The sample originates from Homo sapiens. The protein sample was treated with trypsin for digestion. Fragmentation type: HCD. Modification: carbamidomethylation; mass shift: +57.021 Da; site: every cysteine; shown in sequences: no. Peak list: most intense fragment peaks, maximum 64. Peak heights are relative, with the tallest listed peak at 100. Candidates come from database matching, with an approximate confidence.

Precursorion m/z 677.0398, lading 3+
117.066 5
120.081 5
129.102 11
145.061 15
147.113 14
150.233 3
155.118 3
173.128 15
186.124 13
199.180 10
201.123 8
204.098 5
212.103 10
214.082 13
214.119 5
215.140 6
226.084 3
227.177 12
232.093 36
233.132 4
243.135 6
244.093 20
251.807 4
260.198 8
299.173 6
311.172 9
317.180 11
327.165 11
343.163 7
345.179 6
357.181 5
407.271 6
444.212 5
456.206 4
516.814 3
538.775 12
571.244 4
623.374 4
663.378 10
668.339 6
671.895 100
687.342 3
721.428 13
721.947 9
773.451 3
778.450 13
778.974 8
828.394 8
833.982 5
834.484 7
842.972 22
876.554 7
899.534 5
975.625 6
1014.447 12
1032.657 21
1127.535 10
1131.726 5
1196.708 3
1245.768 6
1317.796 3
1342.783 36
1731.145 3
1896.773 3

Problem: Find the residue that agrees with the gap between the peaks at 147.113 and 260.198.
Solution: gap=113.085; residue=leucine or isoleucine (L/I); residue mass=113.084

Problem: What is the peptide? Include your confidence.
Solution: SGSLENVPNVGVNKNIFLK, probability 0.99

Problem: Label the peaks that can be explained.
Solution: 671.90 -> y(12)++, 232.09 -> b(3), 1342.78 -> y(12), 842.97 -> y(15)++, 244.09 -> int(EN), 145.06 -> b(2), 173.13 -> int(SL-CO), 147.11 -> y(1), 214.08 -> b(3)-H2O, 186.12 -> int(NV-CO), 778.45 -> y(14)++, 721.43 -> y(13)++, 317.18 -> a(4), 129.10 -> y(1)-H2O, 327.17 -> b(4)-H2O, 663.38 -> y(12)-NH3++, 212.10 -> int(PN), 311.17 -> int(NVP), 201.12 -> int(SL), 260.20 -> y(2), 343.16 -> int(ENV), 243.14 -> int(LE), 345.18 -> b(4), 215.14 -> int(LE-CO), 117.07 -> a(2), 120.08 -> F immonium, 214.12 -> int(NV), 204.10 -> a(3), 444.21 -> int(SLEN), 623.37 -> y(11)++, 456.21 -> b(5)-H2O, 516.81 -> y(9)++, 226.08 -> int(EN-H2O)

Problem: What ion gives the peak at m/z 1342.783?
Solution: What appears at m/z 1342.783 is y(12), namely the last 12 residues (PNVGVNKNIFLK), charge 1+.

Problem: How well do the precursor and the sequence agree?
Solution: The calculated m/z equals 677.0407; accordingly, the error equals -1.4 ppm.